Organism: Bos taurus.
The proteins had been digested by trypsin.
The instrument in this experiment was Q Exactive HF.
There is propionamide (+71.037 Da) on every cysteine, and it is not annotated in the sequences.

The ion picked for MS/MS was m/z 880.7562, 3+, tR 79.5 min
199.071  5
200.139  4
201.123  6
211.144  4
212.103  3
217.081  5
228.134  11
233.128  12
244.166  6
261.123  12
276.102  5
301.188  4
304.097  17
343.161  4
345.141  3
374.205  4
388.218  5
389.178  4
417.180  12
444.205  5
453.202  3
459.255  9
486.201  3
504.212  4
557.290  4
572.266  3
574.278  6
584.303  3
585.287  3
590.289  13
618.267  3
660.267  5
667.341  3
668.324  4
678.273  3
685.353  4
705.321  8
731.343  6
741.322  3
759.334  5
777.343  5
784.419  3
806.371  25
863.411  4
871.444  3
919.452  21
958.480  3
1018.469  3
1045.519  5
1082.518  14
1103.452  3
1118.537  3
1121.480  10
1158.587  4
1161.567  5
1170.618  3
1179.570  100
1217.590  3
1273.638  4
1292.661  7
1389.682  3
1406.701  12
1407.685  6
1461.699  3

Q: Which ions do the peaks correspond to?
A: y2 = 244.166 | y3 = 301.188 | y4 = 388.218 | y5 = 459.255 | y6 = 574.278 | y7 = 705.321 | y8 = 806.371 | y9 = 919.452 | y10 = 1082.518 | y11 = 1179.570 | y11 2+ = 590.289 | y12 = 1292.661 | y13 = 1406.701 | b2 = 304.097 | b3 = 417.180 | b4 = 504.212 | b6 = 678.273 | b7 = 777.343 | b10 = 1121.480 | b13 = 1461.699 | y11-H2O = 1161.567 | y13-NH3 = 1389.682 | b4-H2O = 486.201 | b6-H2O = 660.267 | b7-H2O = 759.334 | a2 = 276.102 | int. TD-H2O = 199.071 | int. VQ-CO = 200.139 | int. LS = 201.123 | int. LP = 211.144 | int. TD = 217.081 | int. VQ = 228.134 | int. PY-CO = 233.128 | int. PY = 261.123 | int. DIN = 343.161 | int. QTD = 345.141 | int. LPY = 374.205 | int. VQTD = 444.205

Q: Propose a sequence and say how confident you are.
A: CELSSSVQTDINLPYLTMDASGPK - 99%